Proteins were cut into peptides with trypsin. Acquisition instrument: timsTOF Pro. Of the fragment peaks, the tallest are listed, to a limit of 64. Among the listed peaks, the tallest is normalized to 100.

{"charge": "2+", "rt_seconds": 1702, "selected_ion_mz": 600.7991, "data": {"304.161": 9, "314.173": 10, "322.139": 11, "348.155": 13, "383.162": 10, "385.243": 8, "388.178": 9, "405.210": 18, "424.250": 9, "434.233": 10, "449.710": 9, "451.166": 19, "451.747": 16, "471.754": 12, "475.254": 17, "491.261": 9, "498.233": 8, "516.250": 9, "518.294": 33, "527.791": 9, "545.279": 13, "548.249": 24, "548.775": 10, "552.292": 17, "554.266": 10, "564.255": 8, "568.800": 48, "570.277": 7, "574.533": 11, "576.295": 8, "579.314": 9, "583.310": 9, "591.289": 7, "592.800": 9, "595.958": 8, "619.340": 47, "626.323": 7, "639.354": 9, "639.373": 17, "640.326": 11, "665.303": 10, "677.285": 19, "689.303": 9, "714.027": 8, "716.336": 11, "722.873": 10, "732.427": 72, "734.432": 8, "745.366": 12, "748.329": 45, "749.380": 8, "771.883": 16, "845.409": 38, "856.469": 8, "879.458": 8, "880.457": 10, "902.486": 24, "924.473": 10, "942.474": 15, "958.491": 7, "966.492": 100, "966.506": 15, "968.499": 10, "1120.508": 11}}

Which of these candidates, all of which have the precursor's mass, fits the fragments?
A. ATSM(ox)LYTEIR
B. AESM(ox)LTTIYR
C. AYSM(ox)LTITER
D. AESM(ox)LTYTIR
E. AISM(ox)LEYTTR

Answer: C

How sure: 0.99
Matched peaks:
- 304.161: y2
- 405.210: y3
- 518.294: y4
- 619.340: y5
- 732.427: y6
- 879.458: y7
- 966.492: y8
- 322.139: b3
- 388.178: y3-NH3
- 451.166: b4-H2O
- 568.800: precursor-CH4SO++